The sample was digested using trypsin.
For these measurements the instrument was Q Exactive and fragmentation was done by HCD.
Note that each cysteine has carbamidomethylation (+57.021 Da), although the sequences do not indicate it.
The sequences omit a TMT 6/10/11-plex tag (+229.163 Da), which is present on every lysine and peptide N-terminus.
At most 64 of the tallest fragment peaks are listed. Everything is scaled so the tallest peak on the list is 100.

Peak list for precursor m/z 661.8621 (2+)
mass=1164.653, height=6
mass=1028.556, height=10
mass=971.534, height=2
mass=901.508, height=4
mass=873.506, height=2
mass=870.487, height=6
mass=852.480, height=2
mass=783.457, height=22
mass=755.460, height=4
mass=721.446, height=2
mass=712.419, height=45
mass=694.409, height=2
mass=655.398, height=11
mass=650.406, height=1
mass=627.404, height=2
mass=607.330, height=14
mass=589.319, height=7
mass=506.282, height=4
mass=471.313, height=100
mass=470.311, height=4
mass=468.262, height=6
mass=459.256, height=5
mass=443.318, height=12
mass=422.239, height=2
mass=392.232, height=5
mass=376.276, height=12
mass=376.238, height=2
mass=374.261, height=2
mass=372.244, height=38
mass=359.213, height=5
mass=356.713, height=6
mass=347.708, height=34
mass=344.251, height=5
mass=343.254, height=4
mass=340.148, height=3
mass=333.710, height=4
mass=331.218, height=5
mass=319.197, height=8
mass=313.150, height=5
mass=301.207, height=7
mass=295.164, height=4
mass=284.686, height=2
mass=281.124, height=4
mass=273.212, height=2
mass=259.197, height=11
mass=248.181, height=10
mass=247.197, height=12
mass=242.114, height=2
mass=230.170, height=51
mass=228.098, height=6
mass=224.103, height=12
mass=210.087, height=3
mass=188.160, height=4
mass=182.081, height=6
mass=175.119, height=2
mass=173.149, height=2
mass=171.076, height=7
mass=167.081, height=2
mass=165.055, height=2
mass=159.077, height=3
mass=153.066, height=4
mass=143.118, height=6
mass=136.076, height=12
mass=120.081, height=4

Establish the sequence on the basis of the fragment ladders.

Neutral mass 1321.710 Da (precursor m/z 661.8621, 2+).

The b series goes from the N-terminus, and its starting value is a proton (1.007):
b1 301.207: +300.200 = A with the terminal +229.16
b2 372.244: +71.037 = A
b3 471.313: +99.069 = V
b5 655.398: +184.085 = a gap, perhaps P + S
b6 712.419: +57.021 = G
b7 783.457: +71.038 = A
b8 870.487: +87.030 = S
b9 971.534: +101.047 = T
b10 1028.556: +57.022 = G
Difference between MH+ less water and the last b ion: 276.15 = a gap, perhaps L/I + Y

Putting the steps together: AAV[184.085]GASTG[276.15]. This is not a full sequence.

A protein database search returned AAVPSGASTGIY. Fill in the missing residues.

The gap of 184.085 is PS, calculated 184.085.
The gap of 276.15 is IY, calculated 276.147.
Calculated mass 1321.708 Da; observed 1321.710 Da.

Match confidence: 99%
Annotation:
ion	m/z
Y immonium	136.076
int AS	159.077
y1	182.081
int PSG-H2O	224.103
cleaved tag	230.170
int PSG	242.114
a1	273.212
y2	295.164
b1	301.207
int PSGA	313.150
a2	344.251
b2	372.244
a3	443.318
b3	471.313
a5	627.404
b5	655.398
b6-H2O	694.409
b6	712.419
a7	755.460
b7	783.457
b8-H2O	852.480
b8	870.487
b9	971.534
b10	1028.556